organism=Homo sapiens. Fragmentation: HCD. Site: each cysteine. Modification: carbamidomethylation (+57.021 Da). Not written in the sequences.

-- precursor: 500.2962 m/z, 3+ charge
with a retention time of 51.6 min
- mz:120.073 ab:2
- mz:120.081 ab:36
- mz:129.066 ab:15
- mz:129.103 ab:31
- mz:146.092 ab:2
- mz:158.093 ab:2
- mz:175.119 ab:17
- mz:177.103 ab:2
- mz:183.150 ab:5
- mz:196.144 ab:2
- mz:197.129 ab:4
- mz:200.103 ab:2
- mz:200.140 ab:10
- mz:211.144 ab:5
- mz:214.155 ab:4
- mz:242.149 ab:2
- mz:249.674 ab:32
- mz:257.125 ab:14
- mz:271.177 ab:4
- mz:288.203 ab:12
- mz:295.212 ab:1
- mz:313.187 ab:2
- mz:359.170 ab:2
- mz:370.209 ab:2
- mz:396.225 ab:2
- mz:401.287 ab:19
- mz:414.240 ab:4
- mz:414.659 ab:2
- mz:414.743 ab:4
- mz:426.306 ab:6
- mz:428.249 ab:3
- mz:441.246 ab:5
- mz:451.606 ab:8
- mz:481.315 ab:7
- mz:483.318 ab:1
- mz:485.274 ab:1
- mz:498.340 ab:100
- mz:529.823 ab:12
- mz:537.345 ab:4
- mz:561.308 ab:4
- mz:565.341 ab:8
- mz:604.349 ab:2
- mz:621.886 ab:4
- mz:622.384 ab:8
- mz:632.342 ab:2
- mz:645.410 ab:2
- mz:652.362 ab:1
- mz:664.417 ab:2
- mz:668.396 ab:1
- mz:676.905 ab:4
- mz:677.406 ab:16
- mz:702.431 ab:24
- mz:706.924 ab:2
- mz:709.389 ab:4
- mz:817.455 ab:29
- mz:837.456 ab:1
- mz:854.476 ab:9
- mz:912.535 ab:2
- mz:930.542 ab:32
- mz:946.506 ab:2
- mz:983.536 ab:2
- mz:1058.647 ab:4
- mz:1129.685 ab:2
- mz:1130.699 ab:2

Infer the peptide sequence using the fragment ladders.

Precursor m/z = 500.2962, charge = 3+, neutral mass = 1497.867 Da.

y series from the C-terminal end, starting value H2O + H+ (19.018):
y1 175.119: +156.101 = R
y2 288.203: +113.084 = L/I
y3 401.287: +113.084 = L/I
y4 498.340: +97.053 = P
y5 645.410: +147.070 = F
y6 702.431: +57.021 = G
y7 817.455: +115.024 = D
y8 930.542: +113.087 = L/I
Step from the final y ion to the whole peptide (MH+): 568.33 = a gap, not read here

b-ion series, N-terminus onward, starting at 1.007 (a proton):
b ion 441.246: +440.239 = a gap, not read here
b ion 854.476: +413.230 = a gap, not read here

Across the two ladders, b 441.246 to the complement of y 930.542: 128.09 = K

Partial sequence: [440.239 Da]KLDGFPLLR. Mass does not tell L from I, so L stands for either.

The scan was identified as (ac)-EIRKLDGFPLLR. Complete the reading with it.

440.239: (ac)-EIR, 440.238 by calculation
Peptide mass: 1497.867 Da (calculated).

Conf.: 99%
Peak labels:
120.081 → F immonium
158.093 → y1-NH3
175.119 → y1
183.150 → internal-PL-CO
211.144 → internal-PL
249.674 → y4^2
271.177 → y2-NH3
288.203 → y2
401.287 → y3
441.246 → b3
481.315 → y4-NH3
498.340 → y4
529.823 → y9^2
645.410 → y5
664.417 → y11^2
702.431 → y6
817.455 → y7
854.476 → b7
912.535 → y8-H2O
930.542 → y8
983.536 → b8-H2O